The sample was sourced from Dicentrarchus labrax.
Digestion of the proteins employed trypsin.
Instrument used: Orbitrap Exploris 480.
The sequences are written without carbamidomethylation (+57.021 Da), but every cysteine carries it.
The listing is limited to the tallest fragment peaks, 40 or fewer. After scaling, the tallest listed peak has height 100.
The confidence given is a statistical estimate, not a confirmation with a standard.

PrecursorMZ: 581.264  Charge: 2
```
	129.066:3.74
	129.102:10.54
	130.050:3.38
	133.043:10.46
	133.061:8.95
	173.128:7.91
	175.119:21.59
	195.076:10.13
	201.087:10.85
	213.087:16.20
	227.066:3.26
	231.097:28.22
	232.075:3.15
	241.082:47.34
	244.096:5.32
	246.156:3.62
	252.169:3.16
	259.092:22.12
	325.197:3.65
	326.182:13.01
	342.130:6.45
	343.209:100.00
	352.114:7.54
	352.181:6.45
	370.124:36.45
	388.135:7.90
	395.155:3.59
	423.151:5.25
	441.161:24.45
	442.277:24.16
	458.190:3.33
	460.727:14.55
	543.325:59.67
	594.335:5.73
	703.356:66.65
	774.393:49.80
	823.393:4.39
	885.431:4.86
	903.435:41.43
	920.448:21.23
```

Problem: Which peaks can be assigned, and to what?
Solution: 175.119 y1 +R, 246.156 y2 +A, 343.209 y3 +P, 442.277 y4 +V, 543.325 y5 +T, 703.356 y6 +C, 352.181 y6^2, 774.393 y7 +A, 903.435 y8 +E, 259.092 b2 +EE, 388.135 b3 +E, 325.197 y3-H2O, 326.182 y3-NH3, 885.431 y8-H2O, 241.082 b2-H2O, 370.124 b3-H2O, 441.161 b4-H2O, 231.097 a2, 201.087 int. EA, 232.075 int. AC, 133.043 immonium C(cam)

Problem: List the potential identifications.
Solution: EEEACTVPAR
Conf.: confident, 99%

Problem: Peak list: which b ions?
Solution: b2 and b3.

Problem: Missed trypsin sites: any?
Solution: No.

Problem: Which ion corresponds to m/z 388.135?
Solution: Peak at m/z 388.135, assigned b3: the first 3 residues (EEE), charge 1+.